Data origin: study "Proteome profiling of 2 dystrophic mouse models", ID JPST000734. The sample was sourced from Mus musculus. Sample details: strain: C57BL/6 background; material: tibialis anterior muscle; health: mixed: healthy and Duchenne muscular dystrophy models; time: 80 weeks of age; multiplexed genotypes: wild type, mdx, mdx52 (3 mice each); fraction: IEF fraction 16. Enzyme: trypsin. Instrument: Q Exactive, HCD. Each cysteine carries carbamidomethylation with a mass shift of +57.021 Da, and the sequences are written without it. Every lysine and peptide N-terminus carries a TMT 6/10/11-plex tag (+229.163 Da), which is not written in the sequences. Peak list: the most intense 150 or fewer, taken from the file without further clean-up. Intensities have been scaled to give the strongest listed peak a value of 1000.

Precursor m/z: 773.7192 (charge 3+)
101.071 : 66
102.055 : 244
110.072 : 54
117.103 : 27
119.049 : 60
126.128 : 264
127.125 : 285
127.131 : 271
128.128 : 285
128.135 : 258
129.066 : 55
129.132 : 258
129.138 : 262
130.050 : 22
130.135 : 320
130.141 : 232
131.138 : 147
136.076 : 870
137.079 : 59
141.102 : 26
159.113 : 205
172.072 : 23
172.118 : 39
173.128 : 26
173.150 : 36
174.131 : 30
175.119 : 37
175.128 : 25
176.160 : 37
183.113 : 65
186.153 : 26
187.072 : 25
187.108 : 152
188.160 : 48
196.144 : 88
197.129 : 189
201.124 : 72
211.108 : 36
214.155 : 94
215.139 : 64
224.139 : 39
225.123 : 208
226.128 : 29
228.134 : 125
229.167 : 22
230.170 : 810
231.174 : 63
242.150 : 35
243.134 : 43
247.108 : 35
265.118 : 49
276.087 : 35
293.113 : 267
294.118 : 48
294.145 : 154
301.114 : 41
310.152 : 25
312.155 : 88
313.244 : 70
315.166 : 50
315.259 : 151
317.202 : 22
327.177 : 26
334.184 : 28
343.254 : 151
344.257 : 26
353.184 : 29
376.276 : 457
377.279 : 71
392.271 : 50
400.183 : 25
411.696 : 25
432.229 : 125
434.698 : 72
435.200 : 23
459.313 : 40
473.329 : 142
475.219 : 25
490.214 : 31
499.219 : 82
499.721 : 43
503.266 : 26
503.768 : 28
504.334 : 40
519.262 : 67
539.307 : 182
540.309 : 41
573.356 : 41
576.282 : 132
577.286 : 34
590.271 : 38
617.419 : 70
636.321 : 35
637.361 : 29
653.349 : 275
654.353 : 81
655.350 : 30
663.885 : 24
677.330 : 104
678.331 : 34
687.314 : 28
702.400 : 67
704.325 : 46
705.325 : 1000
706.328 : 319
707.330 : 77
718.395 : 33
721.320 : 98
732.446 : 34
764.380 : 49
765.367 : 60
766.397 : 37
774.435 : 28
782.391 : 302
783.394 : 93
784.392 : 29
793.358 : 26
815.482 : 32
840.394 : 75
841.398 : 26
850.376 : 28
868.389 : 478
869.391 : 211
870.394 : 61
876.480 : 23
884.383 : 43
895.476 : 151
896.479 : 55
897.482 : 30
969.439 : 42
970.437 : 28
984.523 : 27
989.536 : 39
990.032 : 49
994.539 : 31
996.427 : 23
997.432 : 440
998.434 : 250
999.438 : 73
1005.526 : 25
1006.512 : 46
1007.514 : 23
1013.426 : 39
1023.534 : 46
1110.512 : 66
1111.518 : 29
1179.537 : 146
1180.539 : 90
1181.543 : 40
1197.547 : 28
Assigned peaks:
mz,ion
376.276,y1 +K
539.307,y2 +M(diox)
653.349,y3 +N
327.177,y3^2
782.391,y4 +E
895.476,y5 +I
1023.534,y6 +Q
317.202,b1 +S
432.229,b2 +D
519.262,b3 +S
576.282,b4 +G
705.325,b5 +E
868.389,b6 +Y
997.432,b7 +E
1110.512,b8 +L
1197.547,b9 +S
636.321,y3-17
764.380,y4-18
765.367,y4-17
1005.526,y6-18
1006.512,y6-17
503.266,y6-18^2
687.314,b5-18
850.376,b6-18
1179.537,b9-18
677.330,a5
840.394,a6
969.439,a7
159.113,internal SV-28
173.128,internal LS-28
183.113,internal LS-18
187.072,internal GE
187.108,internal SV
201.124,internal LS
214.155,internal QI-28
215.139,internal EL-28
225.123,internal EL-18
228.134,internal VQ
242.150,internal QI
243.134,internal EL
265.118,internal EY-28
293.113,internal EY
315.166,internal SVQ
101.071,imm. Q
102.055,imm. E
136.076,imm. Y
230.170,whole tag
126.128,tag reporter
127.125,tag reporter
127.131,tag reporter
128.128,tag reporter
128.135,tag reporter
129.132,tag reporter
129.138,tag reporter
130.135,tag reporter
130.141,tag reporter
131.138,tag reporter
137.079,imm. Y M+1
226.128,internal EL-18 M+1
231.174,whole tag M+1
294.118,internal EY M+1
377.279,y1 M+1
503.768,y6-18^2 M+1
540.309,y2 M+1
577.286,b4 M+1
654.353,y3 M+1
655.350,y3 M+2
678.331,a5 M+1
706.328,b5 M+1
707.330,b5 M+2
783.394,y4 M+1
784.392,y4 M+2
841.398,a6 M+1
869.391,b6 M+1
870.394,b6 M+2
896.479,y5 M+1
897.482,y5 M+2
970.437,a7 M+1
998.434,b7 M+1
999.438,b7 M+2
1007.514,y6-17 M+1
1111.518,b8 M+1
1180.539,b9-18 M+1
1181.543,b9-18 M+2
Candidate: SDSGEYELSVQIENM(diox)K (0.90)
PTMs: dioxidation on M15; Chemical formula: C92[13C]8H161N21[15N]2O37S; Precursor mass error: +0.2 ppm; Bond coverage: 15 of 15; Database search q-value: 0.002; Protein's organism: Mus musculus; Neutral mass: 2318.136 Da